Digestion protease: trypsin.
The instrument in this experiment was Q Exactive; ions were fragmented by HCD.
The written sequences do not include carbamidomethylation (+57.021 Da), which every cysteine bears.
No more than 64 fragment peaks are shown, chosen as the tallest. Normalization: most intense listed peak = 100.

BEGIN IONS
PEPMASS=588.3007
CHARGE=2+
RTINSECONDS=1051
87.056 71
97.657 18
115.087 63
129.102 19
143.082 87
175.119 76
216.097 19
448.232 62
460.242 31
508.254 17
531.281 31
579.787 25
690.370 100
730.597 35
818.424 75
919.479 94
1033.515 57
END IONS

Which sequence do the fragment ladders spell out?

The precursor's neutral mass is 1174.587 Da, given m/z 588.3007 and charge 2+.

y-ion ladder, read starting at the C-terminus, from H2O plus a proton (19.018):
y1 175.119: +156.101 = R
y3 448.232: +273.113 = tentatively C(+57.02) + L/I, or S + W, order unknown
y(n) 690.370: +242.138 = tentatively E + L/I, or K + N, order unknown
y(n) 818.424: +128.054 = Q
y(n) 919.479: +101.055 = T
y(n) 1033.515: +114.036 = N
From the final y ion to the full peptide (MH+): 142.08 = tentatively A + A

Together the steps give [142.08 Da]NTQ[242.138 Da][273.113 Da]R, with each open stretch written as its mass.

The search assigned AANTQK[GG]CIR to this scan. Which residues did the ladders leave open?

- AA: calculated 142.074, observed 142.08
- K[GG]: calculated 242.138, observed 242.138
- C[Carbamidomethyl]I: calculated 273.115, observed 273.113
Total: 1174.588 Da calculated, 1174.587 Da from the precursor.

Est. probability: 99%
Annotation:
- y4+, 690.37
- y6+, 919.48
- b2+, 143.08
- y1+, 175.12
- y5+, 818.42
- Imm-N, 87.06
- a2+, 115.09
- y3+, 448.23
- y7+, 1033.52
- y6++, 460.24
- prec-NH3++, 579.79
- NT internal, 216.10
- y7-H2O++, 508.25